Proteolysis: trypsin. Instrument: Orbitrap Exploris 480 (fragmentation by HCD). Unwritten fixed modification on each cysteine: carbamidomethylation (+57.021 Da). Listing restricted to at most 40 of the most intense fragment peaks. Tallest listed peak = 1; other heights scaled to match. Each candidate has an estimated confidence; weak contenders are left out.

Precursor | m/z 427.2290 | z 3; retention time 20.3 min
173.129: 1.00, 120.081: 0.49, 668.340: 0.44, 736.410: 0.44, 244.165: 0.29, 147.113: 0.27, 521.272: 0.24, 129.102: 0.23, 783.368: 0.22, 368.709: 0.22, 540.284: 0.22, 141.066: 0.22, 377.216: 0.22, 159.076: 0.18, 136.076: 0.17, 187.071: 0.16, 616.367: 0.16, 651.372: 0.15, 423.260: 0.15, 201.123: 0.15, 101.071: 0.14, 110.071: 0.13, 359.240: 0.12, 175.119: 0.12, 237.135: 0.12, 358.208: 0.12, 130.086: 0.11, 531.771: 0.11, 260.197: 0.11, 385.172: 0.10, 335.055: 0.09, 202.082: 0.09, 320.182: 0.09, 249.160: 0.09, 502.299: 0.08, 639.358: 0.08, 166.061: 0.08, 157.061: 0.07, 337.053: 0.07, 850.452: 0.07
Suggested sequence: TVGATNPHDVLR
How sure: 99%
Modified residues: none
Molecular formula: C54H90N18O18
Theoretical neutral mass: 1278.6680 Da
Precursor mass error: -2.2 ppm
Intensity explained: 36%
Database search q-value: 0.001
Observed mass: 1278.665 Da
Peptide ends: one end was not made by the enzyme
Annotated peaks: 173.129 -> a(2) | 736.410 -> y(6) | 368.709 -> y(6)^2 | 540.284 -> y(10)^2 | 201.123 -> b(2) | 110.071 -> immonium H | 175.119 -> y(1) | 531.771 -> y(10)-NH3^2 | 320.182 -> y(5)^2 | 502.299 -> y(4) | 639.358 -> y(5) | 850.452 -> y(7)